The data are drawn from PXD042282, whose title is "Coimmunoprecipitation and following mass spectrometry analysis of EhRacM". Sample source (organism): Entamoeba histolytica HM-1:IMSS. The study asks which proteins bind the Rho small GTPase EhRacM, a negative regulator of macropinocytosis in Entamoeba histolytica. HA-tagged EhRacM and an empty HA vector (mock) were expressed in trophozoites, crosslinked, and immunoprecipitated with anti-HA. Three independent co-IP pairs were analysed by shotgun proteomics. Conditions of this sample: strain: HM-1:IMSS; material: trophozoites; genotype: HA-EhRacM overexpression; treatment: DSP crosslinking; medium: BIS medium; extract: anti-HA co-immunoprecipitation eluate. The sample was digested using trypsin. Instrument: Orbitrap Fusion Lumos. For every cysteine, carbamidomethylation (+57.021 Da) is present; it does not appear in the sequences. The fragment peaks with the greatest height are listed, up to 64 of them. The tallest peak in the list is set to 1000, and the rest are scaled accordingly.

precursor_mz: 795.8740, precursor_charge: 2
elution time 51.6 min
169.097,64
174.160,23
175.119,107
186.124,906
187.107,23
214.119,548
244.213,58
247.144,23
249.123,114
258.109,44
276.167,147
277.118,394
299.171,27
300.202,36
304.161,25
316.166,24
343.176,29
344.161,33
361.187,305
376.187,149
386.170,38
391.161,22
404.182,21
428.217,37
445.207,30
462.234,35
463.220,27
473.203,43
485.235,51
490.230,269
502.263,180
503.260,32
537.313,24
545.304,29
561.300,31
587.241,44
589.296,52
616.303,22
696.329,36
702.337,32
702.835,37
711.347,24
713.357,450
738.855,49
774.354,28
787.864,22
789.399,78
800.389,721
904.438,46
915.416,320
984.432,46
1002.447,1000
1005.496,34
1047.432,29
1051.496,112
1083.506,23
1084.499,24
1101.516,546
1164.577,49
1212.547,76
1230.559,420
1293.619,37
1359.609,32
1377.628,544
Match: NVFEVSDSPNPETR [99%]
Modifications: none
Theoretical neutral mass: 1589.7322 Da
Precursor error: +0.8 ppm
Share of listed intensity explained: 88%
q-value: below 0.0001
Neutral mass: 1589.733 Da
Residues whose order the peaks leave open: P11-E12
Fragment ions: y9 at 1002.447 | a2 at 186.124 | y7 at 800.389 | b2 at 214.119 | y10 at 1101.516 | y12 at 1377.628 | y6 at 713.357 | y11 at 1230.559 | int(FE) at 277.118 | y8 at 915.416 | b3 at 361.187 | b4 at 490.230 | y4 at 502.263 | int(VFE) at 376.187 | y2 at 276.167 | int(FE-CO) at 249.123 | y1 at 175.119 | y11-H2O at 1212.547 | int(VS-H2O) at 169.097 | b5 at 589.296 | y4-NH3 at 485.235 | y13++ at 738.855 | y9-H2O at 984.432 | b4-NH3 at 473.203 | y6-NH3 at 696.329 | a4 at 462.234 | b3-NH3 at 344.161 | y12-H2O at 1359.609 | a5 at 561.300 | b3-H2O at 343.176 | int(FEVS) at 463.220 | y10-NH3 at 1084.499 | int(VF) at 247.144 | y10-H2O at 1083.506 | int(VS) at 187.107 | y5 at 616.303